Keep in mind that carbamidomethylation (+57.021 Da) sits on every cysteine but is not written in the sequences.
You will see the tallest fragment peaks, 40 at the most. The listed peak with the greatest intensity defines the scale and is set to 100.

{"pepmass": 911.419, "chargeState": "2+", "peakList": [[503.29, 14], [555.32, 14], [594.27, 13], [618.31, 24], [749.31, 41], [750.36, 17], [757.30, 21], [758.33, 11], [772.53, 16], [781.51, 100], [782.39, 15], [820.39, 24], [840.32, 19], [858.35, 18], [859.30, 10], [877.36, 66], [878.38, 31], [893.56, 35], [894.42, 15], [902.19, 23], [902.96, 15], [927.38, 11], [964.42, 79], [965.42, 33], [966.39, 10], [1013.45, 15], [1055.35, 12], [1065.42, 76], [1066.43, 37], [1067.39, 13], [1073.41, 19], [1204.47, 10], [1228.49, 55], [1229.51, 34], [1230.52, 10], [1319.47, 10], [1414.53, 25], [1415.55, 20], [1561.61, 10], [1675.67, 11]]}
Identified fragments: 503.29 -> y4; 618.31 -> y5 +D; 749.31 -> y6 +M; 820.39 -> y7 +A; 877.36 -> y8 +G; 964.42 -> y9 +S; 1065.42 -> y10 +T; 1228.49 -> y11 +Y; 1414.53 -> y13 +GE; 1561.61 -> y14 +F; 781.51 -> y14²⁺; 594.27 -> b5; 757.30 -> b6 +Y; 858.35 -> b7 +T; 1073.41 -> b10 +SGA; 1204.47 -> b11 +M; 1319.47 -> b12 +D; 1675.67 -> b15 +DLQ; 772.53 -> y14-H2O²⁺; 840.32 -> b7-H2O; 927.38 -> b8-H2O; 1055.35 -> b10-H2O; 902.19 -> precursor-H2O²⁺; 750.36 -> y6+i; 758.33 -> b6+i; 878.38 -> y8+i; 965.42 -> y9+i; 1066.43 -> y10+i; 1229.51 -> y11+i; 1415.55 -> y13+i
Candidate: LFFGEYTSGAMDDLQK (almost certain)
Elemental formula: C82H120N18O27S
Bonds covered: 11 of 15
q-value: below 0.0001
Measured neutral mass: 1820.823 Da
Order not fixed by the main ion series: L1-F2, G4-E5, D13-Q15

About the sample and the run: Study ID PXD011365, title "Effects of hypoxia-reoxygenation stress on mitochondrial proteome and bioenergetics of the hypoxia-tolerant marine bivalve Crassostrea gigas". Derived from Magallana gigas. Sample conditions: material: gill mitochondria; extract: phosphoprotein-enriched mitochondrial proteins. The peptides come from proteins digested with trypsin. Fragment m/z values are accurate only to about 0.5.